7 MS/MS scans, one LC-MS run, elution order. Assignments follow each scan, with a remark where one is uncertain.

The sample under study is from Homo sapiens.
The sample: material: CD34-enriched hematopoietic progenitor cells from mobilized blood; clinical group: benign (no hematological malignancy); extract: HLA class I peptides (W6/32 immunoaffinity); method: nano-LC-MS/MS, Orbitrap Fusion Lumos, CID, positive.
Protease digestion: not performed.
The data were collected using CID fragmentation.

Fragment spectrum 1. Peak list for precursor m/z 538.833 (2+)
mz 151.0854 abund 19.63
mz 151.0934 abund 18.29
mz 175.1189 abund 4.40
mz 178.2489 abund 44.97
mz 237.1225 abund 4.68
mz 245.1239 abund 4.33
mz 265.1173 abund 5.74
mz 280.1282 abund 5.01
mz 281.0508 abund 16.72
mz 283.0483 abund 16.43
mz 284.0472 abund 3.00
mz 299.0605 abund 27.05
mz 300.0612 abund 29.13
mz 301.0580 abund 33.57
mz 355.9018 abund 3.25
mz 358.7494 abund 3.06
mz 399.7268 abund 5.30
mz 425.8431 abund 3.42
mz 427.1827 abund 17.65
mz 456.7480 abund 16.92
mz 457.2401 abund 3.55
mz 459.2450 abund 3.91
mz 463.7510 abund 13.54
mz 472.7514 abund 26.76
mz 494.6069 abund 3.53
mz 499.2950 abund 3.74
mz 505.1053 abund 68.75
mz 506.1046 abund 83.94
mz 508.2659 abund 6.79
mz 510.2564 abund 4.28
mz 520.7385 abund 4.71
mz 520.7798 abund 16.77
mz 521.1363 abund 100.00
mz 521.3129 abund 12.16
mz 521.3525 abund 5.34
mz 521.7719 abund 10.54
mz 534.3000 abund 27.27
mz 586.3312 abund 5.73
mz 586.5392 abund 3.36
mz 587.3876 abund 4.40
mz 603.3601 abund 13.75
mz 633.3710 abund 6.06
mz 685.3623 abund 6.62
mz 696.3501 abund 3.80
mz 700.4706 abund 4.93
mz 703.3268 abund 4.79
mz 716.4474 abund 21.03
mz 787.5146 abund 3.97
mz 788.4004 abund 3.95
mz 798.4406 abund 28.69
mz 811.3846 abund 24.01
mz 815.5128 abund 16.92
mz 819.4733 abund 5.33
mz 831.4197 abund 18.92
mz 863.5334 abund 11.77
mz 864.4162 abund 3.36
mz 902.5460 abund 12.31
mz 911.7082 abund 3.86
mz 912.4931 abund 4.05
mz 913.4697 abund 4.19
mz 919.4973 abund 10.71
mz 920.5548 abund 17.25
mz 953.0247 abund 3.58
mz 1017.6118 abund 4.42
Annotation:
  175.1189 y1
  245.1239 y2-NH3
  586.3312 b5-NH3
  587.3876 y5
  603.3601 b5
  700.4706 y6
  716.4474 b6
  787.5146 a7
  815.5128 b7
  863.5334 y7
  902.5460 b8
  920.5548 y8
Proposed peptide: RGYLIIVSR
Estimated confidence: highly likely

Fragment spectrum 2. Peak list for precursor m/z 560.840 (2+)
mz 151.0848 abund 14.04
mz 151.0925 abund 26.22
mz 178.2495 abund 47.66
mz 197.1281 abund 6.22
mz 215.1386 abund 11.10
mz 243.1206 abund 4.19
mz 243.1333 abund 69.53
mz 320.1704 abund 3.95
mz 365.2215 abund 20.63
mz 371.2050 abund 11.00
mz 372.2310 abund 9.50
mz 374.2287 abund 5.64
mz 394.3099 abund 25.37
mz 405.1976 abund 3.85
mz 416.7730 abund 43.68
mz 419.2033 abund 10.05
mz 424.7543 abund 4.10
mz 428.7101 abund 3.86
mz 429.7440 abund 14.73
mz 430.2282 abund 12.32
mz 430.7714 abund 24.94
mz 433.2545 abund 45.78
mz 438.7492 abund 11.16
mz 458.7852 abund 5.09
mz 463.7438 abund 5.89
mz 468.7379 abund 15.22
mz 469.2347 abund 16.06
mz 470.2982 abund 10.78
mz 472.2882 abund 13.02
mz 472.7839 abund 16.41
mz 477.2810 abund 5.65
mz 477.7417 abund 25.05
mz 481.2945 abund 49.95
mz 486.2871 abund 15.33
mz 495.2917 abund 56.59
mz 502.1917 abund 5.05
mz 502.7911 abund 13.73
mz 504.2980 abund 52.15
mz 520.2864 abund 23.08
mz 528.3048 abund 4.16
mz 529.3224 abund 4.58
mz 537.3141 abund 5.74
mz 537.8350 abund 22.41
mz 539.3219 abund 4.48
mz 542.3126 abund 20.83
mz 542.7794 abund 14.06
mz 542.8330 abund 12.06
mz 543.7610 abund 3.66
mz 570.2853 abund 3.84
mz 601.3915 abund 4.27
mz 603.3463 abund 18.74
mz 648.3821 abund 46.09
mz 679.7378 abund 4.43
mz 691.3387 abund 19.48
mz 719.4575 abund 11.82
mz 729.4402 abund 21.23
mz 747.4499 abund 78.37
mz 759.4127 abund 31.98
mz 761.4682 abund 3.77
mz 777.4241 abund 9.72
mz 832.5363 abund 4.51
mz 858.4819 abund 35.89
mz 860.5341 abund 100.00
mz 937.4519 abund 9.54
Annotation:
  243.1333 y2-H2O
  320.1704 b2
  365.2215 b6-H2O²⁺
  374.2287 y3
  430.7714 b7²⁺
  433.2545 b3
  470.2982 int KVLE
  486.2871 b8-H2O²⁺
  495.2917 b8²⁺
  520.2864 b4
  601.3915 y5
  648.3821 b5
  719.4575 a6
  729.4402 b6-H2O
  747.4499 b6
  832.5363 a7
  860.5341 b7
Proposed peptide: RYLSKVLEL
Estimated confidence: almost certain

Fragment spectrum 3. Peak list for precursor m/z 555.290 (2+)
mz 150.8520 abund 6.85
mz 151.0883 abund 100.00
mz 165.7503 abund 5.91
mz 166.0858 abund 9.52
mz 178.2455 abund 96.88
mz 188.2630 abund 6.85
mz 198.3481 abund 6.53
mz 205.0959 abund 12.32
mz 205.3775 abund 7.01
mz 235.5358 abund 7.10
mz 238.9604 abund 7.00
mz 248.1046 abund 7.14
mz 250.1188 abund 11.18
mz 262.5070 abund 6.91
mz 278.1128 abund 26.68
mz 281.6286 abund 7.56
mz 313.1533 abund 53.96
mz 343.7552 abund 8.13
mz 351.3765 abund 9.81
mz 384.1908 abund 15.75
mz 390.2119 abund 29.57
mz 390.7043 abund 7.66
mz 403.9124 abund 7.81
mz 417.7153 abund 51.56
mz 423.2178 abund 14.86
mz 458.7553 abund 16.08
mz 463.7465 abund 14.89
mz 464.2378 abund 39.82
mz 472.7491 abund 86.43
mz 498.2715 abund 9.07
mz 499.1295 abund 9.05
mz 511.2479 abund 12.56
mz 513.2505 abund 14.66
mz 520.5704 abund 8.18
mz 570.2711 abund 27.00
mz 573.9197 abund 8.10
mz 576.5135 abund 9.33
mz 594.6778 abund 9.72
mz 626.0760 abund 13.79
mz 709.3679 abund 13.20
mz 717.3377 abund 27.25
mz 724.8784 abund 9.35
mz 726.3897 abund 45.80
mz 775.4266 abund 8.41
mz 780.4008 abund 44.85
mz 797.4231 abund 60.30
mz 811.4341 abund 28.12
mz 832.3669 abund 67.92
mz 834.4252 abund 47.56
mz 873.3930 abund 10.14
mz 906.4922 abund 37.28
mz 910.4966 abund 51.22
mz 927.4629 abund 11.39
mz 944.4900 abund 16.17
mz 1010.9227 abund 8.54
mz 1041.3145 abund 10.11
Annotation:
  166.0858 y1
  313.1533 b3
  390.2119 b8-H2O²⁺
  390.7043 b8-NH3²⁺
  463.7465 b9-H2O²⁺
  464.2378 b9-NH3²⁺
  472.7491 b9²⁺
  709.3679 y6-NH3
  726.3897 y6
  780.4008 b8-NH3
  797.4231 b8
  927.4629 b9-NH3
  944.4900 b9
Proposed peptide: PSQASLRGFF
Estimated confidence: more likely than not
Next best: SNRLPSAAFF - less likely
Probably mixed in: NYDFGPIHM[Oxidation] (2+, m/z 555.24): b2 278.1128, y4 513.2505, y5 570.2711, y6 717.3377, y7 832.3669

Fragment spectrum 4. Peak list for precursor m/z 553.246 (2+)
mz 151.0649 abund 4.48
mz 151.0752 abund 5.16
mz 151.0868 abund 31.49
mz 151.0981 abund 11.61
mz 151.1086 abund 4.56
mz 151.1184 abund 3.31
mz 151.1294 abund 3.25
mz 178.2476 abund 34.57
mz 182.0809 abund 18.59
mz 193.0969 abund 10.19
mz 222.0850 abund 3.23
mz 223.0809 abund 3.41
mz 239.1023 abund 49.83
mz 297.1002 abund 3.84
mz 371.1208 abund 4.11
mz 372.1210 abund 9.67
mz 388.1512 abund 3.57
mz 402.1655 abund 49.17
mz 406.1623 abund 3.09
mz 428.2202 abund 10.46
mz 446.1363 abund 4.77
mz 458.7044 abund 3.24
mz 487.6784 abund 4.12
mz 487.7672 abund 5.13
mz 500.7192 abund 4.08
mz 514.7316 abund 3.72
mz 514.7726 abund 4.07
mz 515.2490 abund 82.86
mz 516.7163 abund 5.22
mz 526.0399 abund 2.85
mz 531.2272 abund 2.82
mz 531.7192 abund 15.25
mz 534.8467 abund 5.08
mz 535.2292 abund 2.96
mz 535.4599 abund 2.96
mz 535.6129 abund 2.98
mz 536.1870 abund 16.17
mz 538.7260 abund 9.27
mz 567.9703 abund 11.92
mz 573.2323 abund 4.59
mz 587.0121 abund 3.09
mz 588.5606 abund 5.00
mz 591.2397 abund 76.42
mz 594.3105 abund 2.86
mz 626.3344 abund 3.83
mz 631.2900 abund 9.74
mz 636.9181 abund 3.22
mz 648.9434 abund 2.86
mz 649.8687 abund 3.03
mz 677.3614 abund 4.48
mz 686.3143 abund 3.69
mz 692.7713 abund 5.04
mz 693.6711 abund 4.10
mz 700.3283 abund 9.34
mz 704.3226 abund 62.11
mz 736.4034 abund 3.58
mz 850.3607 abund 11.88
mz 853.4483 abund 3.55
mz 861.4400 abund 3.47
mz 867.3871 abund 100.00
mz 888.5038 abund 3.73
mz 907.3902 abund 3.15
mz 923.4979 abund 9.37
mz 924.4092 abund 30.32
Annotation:
  182.0809 y1
  239.1023 y2
  388.1512 b3-H2O
  402.1655 y3
  406.1623 b3
  515.2490 y4
  573.2323 b5-H2O
  591.2397 b5
  686.3143 b6-H2O
  700.3283 y6
  704.3226 b6
  850.3607 b7-NH3
  867.3871 b7
  907.3902 b8-NH3
  924.4092 b8
Proposed peptide: EEFGQLYGY
Estimated confidence: almost certain

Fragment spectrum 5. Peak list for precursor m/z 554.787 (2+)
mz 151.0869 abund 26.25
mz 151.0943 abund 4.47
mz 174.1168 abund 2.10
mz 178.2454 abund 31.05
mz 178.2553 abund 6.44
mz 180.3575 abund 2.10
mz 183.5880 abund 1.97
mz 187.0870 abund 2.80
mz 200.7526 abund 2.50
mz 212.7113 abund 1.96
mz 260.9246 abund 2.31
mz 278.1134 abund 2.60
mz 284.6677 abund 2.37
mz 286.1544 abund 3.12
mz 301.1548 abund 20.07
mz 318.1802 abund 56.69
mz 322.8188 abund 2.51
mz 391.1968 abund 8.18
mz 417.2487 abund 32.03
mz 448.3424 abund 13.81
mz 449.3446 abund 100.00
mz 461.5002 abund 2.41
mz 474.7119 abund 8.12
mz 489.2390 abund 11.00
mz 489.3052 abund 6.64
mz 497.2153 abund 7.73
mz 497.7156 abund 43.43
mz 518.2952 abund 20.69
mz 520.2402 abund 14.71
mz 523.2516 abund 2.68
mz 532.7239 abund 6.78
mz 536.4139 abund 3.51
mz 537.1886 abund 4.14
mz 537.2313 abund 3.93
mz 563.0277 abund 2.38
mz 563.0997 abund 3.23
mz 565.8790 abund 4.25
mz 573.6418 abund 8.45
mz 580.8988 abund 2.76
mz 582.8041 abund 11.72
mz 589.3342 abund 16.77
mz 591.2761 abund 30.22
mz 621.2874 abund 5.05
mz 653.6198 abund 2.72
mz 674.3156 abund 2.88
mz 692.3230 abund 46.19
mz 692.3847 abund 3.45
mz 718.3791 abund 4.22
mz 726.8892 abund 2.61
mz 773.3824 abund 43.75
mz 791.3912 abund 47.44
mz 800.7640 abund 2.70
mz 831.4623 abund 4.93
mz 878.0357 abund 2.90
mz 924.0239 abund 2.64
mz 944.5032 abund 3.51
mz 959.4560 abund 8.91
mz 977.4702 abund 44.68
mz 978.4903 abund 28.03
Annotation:
  278.1134 b2
  286.1544 int VW
  318.1802 y2
  391.1968 b3
  417.2487 y3
  518.2952 y4
  520.2402 b4
  589.3342 y5
  591.2761 b5
  674.3156 b6-H2O
  692.3230 b6
  718.3791 y6
  773.3824 b7-H2O
  791.3912 b7
  831.4623 y7
  959.4560 b8-H2O
  977.4702 b8
Proposed peptide: NYLEATVWI
Estimated confidence: almost certain

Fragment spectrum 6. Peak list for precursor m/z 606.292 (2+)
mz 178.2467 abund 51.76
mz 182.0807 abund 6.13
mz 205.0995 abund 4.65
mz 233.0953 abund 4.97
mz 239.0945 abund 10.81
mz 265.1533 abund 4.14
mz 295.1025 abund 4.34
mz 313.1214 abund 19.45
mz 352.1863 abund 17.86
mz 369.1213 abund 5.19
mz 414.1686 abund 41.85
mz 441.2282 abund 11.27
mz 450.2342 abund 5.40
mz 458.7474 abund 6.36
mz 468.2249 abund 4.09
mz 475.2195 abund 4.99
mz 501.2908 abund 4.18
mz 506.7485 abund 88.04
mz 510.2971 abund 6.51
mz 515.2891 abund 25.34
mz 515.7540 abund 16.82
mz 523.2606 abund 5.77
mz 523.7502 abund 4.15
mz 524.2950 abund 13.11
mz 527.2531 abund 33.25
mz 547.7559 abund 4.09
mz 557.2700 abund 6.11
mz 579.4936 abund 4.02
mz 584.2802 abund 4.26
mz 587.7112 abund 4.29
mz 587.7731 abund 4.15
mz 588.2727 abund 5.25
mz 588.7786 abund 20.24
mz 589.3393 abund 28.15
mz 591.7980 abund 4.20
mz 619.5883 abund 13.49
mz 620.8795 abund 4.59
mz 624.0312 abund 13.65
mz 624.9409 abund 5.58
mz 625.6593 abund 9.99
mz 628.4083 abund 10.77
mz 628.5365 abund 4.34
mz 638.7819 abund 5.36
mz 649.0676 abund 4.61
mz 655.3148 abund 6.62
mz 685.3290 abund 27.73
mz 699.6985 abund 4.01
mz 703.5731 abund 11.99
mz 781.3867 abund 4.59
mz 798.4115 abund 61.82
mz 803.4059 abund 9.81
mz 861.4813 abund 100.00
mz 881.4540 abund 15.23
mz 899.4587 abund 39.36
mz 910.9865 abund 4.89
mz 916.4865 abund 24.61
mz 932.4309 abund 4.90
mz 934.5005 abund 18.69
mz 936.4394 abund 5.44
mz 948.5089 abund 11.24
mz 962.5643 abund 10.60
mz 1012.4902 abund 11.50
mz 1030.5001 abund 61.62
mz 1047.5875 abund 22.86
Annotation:
  182.0807 y1
  313.1214 y2
  414.1686 y3
  527.2531 y4
  557.2700 b4
  655.3148 y5
  685.3290 b5
  781.3867 b6-NH3
  798.4115 b6
  881.4540 b7-H2O
  899.4587 b7
  1012.4902 b8-H2O
  1030.5001 b8
Proposed peptide: QEWLQLTMY
Estimated confidence: almost certain

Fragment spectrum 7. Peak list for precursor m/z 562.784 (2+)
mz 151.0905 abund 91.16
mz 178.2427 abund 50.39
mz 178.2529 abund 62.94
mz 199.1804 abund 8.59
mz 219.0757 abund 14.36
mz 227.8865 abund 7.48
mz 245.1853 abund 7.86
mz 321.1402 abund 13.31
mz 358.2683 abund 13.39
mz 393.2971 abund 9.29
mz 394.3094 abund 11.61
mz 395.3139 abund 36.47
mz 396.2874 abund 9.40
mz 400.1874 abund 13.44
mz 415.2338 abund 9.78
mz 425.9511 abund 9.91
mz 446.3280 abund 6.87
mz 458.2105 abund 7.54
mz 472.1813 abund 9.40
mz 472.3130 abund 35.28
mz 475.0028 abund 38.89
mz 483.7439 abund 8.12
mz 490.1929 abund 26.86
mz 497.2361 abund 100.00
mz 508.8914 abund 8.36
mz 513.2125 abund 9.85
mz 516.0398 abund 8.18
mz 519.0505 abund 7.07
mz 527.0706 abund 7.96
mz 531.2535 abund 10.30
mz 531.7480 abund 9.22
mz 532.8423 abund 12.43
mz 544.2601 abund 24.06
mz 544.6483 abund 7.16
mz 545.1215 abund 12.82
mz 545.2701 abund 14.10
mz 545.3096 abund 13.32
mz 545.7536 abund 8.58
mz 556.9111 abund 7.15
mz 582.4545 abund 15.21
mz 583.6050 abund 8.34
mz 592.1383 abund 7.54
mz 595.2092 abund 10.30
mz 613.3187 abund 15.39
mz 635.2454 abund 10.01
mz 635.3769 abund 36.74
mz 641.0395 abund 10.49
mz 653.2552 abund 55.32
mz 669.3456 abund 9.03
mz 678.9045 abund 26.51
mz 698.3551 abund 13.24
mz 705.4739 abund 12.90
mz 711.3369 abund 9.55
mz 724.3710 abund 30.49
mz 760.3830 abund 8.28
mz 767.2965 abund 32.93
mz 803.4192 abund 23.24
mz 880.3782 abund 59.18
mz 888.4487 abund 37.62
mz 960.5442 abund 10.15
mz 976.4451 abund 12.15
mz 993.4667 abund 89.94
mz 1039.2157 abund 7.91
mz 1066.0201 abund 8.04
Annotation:
  245.1853 y2
  358.2683 y3
  472.1813 b4-H2O
  472.3130 y4
  490.1929 b4
  635.2454 b5-H2O
  635.3769 y5
  653.2552 b5
  767.2965 b6
  880.3782 b7
  976.4451 b8-NH3
  993.4667 b8
Proposed peptide: SESWYNLLL
Estimated confidence: almost certain